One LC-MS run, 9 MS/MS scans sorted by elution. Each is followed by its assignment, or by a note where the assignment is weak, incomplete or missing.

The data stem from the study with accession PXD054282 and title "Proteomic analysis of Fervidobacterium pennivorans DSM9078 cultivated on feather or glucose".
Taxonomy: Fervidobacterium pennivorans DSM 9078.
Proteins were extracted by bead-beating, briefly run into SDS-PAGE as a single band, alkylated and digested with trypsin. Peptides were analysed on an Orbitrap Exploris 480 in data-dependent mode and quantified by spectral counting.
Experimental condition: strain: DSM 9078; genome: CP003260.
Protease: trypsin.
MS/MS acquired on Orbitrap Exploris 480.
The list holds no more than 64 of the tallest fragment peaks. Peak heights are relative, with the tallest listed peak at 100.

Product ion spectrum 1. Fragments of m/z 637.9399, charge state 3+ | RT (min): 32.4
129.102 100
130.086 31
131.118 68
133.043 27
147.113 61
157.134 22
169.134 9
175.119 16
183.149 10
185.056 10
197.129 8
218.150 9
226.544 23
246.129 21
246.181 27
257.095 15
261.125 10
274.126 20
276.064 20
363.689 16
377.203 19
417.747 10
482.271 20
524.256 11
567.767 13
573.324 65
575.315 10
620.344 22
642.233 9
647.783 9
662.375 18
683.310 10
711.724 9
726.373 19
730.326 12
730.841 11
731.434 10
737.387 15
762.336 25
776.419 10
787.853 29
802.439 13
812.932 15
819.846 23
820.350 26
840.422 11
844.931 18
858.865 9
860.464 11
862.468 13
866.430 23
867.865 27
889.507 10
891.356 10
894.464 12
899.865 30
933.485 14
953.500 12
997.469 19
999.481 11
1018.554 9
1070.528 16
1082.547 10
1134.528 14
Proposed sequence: IC[Carbamidomethyl]DGTAC[Carbamidomethyl]HMEGSM[Oxidation]SLVK
How sure: 0.99
Elemental formula: C75H126N22O28S4 | Explained intensity: 44% | Taxon: Fervidobacterium pennivorans | Termini: one end was not made by the enzyme | Residues the ladder does not order: G4-A6, G11-L15
Assigned peaks:
y1: 147.113
y2: 246.181
y7: 737.387
y8: 866.430
y9: 997.469
y10: 1134.528
y10 2+: 567.767
y11 2+: 647.783
y14 2+: 762.336
y15 2+: 819.846
y16 2+: 899.865
y1-H2O: 129.102
y1-NH3: 130.086
y10-CH4SO: 1070.528
y15-CH4SO 2+: 787.853
y16-CH4SO 2+: 867.865
y16-NH3 2+: 891.356
a2: 246.129
imm C(cam): 133.043
y15 2+ M+1: 820.350

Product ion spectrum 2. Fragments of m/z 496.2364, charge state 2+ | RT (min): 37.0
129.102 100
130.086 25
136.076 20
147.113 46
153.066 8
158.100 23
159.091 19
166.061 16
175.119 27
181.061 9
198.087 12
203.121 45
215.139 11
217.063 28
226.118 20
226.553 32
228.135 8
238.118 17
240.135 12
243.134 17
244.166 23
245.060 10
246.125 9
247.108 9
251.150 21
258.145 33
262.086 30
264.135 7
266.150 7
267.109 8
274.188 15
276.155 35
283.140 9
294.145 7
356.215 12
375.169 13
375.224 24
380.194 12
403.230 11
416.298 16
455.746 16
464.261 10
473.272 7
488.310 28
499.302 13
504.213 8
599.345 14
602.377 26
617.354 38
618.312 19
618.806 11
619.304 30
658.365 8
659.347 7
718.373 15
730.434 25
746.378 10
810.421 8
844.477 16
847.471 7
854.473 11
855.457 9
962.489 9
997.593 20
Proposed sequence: GGMSWAGTPK
How sure: 0.90
Elemental formula: C43H66N12O13S | Explained intensity: 21% | Taxon: Fervidobacterium pennivorans | Termini: one end was not made by the enzyme | Residues the ladder does not order: G1-M3, A6-T8
Assigned peaks:
y1: 147.113
y2: 244.166
y5: 473.272
y6: 659.347
y7: 746.378
y1-H2O: 129.102
y1-NH3: 130.086
y5-H2O 2+: 228.135
imm W: 159.091

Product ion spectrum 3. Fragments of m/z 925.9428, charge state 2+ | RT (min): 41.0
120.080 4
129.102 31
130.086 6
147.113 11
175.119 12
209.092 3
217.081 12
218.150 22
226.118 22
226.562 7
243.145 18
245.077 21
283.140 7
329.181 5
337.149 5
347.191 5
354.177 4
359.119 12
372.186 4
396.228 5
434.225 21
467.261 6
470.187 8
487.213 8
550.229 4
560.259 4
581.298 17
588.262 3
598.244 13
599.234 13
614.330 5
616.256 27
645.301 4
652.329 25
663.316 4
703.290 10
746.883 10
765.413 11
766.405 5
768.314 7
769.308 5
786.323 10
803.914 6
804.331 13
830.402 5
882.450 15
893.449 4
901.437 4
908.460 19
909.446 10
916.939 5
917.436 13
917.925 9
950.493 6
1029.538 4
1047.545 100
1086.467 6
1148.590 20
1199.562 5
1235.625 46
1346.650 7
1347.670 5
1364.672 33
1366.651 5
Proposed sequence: DENKESTPGQIAFSEAK
How sure: 0.99
Elemental formula: C78H123N21O31 | Explained intensity: 79% | Taxon: Fervidobacterium pennivorans | Termini: one end was not made by the enzyme | Residues the ladder does not order: D1-E2, G9-Q10
Assigned peaks:
y1: 147.113
y2: 218.150
y3: 347.191
y4: 434.225
y5: 581.298
y6: 652.329
y7: 765.413
y9: 950.493
y10: 1047.545
y11: 1148.590
y12: 1235.625
y13: 1364.672
y14 2+: 746.883
y15 2+: 803.914
b2: 245.077
b3: 359.119
b4: 487.213
b5: 616.256
b6: 703.290
b7: 804.331
b10: 1086.467
b11: 1199.562
y1-H2O: 129.102
y1-NH3: 130.086
y3-H2O: 329.181
y10-H2O: 1029.538
y13-H2O: 1346.650
b4-NH3: 470.187
b5-H2O: 598.244
b5-NH3: 599.234
b7-H2O: 786.323
a2: 217.081
a5: 588.262
precursor-H2O 2+: 916.939
precursor-NH3 2+: 917.436
internal-NK: 243.145
internal-PGQ: 283.140
internal-ENK-H2O: 354.177
internal-ENK: 372.186
internal-PGQIA: 467.261
internal-PGQIAF: 614.330
imm F: 120.080

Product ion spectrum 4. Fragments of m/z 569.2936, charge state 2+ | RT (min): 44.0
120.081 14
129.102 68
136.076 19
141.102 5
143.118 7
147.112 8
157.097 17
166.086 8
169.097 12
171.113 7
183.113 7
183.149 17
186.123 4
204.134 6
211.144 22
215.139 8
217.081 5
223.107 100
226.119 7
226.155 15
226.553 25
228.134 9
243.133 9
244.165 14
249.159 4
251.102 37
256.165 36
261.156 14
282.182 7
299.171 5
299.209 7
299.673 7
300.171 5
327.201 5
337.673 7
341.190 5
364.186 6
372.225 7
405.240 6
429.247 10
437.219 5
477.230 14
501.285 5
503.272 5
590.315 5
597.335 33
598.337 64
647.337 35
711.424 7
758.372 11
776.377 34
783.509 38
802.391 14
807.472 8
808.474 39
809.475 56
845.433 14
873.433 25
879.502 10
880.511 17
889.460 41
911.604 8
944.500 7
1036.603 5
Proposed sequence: RAFQNGQAVF
How sure: 0.65
Also possible: anything else (0.35)
Assigned peaks:
y1: 166.086
b4: 503.272
b6 2+: 337.673
b7: 802.391
b8: 873.433
b8 2+: 437.219
a8: 845.433
imm F: 120.081

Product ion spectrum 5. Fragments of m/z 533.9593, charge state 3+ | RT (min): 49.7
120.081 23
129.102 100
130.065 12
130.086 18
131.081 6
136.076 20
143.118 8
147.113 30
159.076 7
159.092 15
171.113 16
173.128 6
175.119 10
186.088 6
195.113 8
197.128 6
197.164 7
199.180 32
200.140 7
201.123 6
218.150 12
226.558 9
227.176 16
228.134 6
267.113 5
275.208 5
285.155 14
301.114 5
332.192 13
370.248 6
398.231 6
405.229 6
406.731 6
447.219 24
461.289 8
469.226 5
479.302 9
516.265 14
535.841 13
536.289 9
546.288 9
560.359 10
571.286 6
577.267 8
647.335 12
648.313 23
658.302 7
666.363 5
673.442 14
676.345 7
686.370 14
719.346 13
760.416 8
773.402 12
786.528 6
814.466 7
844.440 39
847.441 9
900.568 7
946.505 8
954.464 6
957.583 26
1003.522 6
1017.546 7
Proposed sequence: KIFAHGWLTVN[Deamidated]GQK
How sure: 0.98
Elemental formula: C75H114N20O19 | Explained intensity: 34% | Taxon: Fervidobacterium pennivorans | Residues the ladder does not order: K1-H5, G12-Q13
Assigned peaks:
y1: 147.113
y3: 332.192
y4: 447.219
y5: 546.288
y6: 647.335
y7: 760.416
y8: 946.505
y9: 1003.522
y1-H2O: 129.102
y1-NH3: 130.086
internal-N[Deamidated]GQ: 301.114
imm F: 120.081
imm W: 159.092

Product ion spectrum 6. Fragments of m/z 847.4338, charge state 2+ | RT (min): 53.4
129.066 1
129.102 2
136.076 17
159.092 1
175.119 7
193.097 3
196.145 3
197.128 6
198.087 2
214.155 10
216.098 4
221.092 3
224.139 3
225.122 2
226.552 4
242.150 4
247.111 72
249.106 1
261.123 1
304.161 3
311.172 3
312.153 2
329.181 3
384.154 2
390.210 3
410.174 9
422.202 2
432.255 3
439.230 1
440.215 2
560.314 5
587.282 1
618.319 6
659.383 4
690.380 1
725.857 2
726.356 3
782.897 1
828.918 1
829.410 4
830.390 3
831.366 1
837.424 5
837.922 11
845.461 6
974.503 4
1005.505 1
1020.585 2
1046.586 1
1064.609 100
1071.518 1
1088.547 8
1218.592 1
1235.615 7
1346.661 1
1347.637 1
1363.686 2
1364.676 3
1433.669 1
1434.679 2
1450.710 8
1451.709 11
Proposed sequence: QLSQFNEWVQKER isolated at M+2
How sure: 0.99
Elemental formula: C75H114N22O23 | Explained intensity: 32% | Taxon: Fervidobacterium pennivorans | Residues the ladder does not order: Q1-L2
Assigned peaks:
y1: 175.119
y2: 304.161
y3: 432.255
y4: 560.314
y5: 659.383
y6: 845.461
y7: 974.503
y8: 1088.547
y9: 1235.615
y10: 1363.686
y11: 1450.710
y11 2+: 725.857
b2: 242.150
b3: 329.181
y8-NH3: 1071.518
y9-NH3: 1218.592
y11-NH3: 1433.669
b2-H2O: 224.139
b2-NH3: 225.122
b3-H2O: 311.172
b3-NH3: 312.153
b4-H2O: 439.230
b4-NH3: 440.215
b5-NH3: 587.282
a2: 214.155
precursor-H2O 2+: 837.424
precursor-NH3 2+: 837.922
imm W: 159.092
y11 2+ M+1: 726.356
y11-NH3 M+1: 1434.679
y11 M+1: 1451.709

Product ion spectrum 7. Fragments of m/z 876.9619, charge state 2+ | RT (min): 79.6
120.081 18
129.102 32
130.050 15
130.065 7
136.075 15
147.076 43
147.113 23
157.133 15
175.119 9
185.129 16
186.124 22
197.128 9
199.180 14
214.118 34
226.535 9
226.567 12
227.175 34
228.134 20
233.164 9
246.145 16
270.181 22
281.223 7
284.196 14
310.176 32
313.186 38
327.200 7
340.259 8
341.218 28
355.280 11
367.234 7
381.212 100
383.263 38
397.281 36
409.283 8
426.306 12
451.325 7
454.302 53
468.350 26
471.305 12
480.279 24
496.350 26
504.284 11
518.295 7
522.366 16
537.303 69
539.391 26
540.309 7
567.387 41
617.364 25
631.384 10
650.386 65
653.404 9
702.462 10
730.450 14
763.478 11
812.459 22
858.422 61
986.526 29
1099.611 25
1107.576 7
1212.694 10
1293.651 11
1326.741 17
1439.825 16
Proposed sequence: AIAGIFKDYQGEITVQ
How sure: 0.75
Also possible: anything else (0.25)
Assigned peaks:
y1: 147.076
y2: 246.145
b2: 185.129
b4: 313.186
b10: 1107.576
b12: 1293.651
y1-NH3: 130.050
y2-H2O: 228.134
a2: 157.133
imm F: 120.081
imm Y: 136.075

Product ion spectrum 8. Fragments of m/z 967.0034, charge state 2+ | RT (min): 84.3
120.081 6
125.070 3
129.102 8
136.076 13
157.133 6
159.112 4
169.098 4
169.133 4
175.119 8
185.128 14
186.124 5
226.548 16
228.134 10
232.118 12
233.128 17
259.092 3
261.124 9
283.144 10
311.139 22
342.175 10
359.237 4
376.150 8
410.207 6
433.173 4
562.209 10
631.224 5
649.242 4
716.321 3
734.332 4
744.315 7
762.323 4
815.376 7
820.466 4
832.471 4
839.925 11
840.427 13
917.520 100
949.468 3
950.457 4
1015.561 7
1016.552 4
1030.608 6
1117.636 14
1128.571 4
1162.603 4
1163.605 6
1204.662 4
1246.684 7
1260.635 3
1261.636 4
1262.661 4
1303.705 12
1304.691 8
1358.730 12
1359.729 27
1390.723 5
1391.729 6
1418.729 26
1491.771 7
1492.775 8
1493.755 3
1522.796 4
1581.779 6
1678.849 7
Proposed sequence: LNNVTGEMLQLQTEITK isolated at M+1
How sure: 0.40
Also possible: LNN[Deamidated]VTGEMLQLQTEITK (0.05); anything else (0.55)
Assigned peaks, assuming the first:
y7: 832.471
y10: 1204.662
y12: 1390.723
y13: 1491.771
b2: 228.134
b3: 342.175
y1-H2O: 129.102
y12 M+1: 1391.729
y13 M+1: 1492.775

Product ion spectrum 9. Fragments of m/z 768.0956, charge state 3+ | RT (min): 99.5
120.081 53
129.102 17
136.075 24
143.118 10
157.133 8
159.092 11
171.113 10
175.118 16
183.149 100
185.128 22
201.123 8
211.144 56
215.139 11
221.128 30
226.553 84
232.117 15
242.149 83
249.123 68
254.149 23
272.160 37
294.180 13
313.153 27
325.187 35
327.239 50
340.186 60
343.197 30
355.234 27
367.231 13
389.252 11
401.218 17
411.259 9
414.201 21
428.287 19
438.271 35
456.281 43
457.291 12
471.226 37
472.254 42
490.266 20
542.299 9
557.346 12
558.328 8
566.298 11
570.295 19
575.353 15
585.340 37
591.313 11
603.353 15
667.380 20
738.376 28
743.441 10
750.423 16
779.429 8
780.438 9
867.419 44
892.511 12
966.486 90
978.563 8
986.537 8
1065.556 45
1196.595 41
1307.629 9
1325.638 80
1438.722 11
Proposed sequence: IPTALPEGLLGFDPTLPLYKF
How sure: 0.80
Also possible: anything else (0.20)
Assigned peaks:
y2: 294.180
y5: 667.380
y8: 978.563
b2: 211.144
b8: 779.429
b9: 892.511
b6-H2O: 575.353
a2: 183.149
imm F: 120.081
imm Y: 136.075
b8 M+1: 780.438